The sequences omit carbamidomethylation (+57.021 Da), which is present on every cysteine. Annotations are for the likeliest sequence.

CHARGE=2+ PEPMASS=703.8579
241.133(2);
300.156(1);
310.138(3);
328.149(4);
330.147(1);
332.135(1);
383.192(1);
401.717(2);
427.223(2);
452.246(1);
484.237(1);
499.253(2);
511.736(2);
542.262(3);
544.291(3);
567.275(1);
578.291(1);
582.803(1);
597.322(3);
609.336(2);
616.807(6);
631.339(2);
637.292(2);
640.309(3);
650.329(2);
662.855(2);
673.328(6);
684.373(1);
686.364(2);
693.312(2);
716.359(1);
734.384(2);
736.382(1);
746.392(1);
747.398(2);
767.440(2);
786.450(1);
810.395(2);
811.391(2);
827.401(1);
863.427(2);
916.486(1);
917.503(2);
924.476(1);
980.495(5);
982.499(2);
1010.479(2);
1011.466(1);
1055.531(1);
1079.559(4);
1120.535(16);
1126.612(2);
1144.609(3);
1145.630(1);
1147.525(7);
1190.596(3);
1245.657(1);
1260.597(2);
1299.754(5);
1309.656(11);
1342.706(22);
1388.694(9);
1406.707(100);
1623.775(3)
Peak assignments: [(1406.707, "p"), (1309.656, "y11"), (1147.525, "b10"), (673.328, "y5"), (980.495, "y8"), (1079.559, "y9"), (328.149, "b3"), (310.138, "b3-18"), (597.322, "b6"), (1144.609, "y10-64"), (544.291, "y4"), (1190.596, "y10-18"), (810.395, "y6"), (734.384, "b7"), (863.427, "b8"), (1010.479, "b9"), (1260.597, "b11"), (609.336, "y5-64"), (427.223, "b4"), (484.237, "b5"), (1245.657, "y11-64"), (300.156, "a3"), (716.359, "b7-18"), (746.392, "y6-64")]
Peptide call: PTEVGLHEM(ox)HIK (99%)
Modifications: oxidation on M9
Molecular formula: C61H99N17O19S
Monoisotopic mass: 1405.7024 Da
Cleavages seen: 10 of 11
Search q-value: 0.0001
Protein match: Filamin-B (Flnb, Q80X90)
Position in protein: 1790-1801
Observed mass: 1405.701 Da
Cleavage: one end was not made by the enzyme

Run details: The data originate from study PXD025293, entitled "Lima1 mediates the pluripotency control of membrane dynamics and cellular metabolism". Material from Mus musculus was analysed. The sample: treatment: proximity-dependent biotinylation of Lima1 interactors; extract: anti-biotin antibody enrichment of biotinylated peptides. The peptides come from proteins digested with trypsin. Which instrument? timsTOF Pro. Fragments with a clear isotope pattern were recalculated as singly charged ions.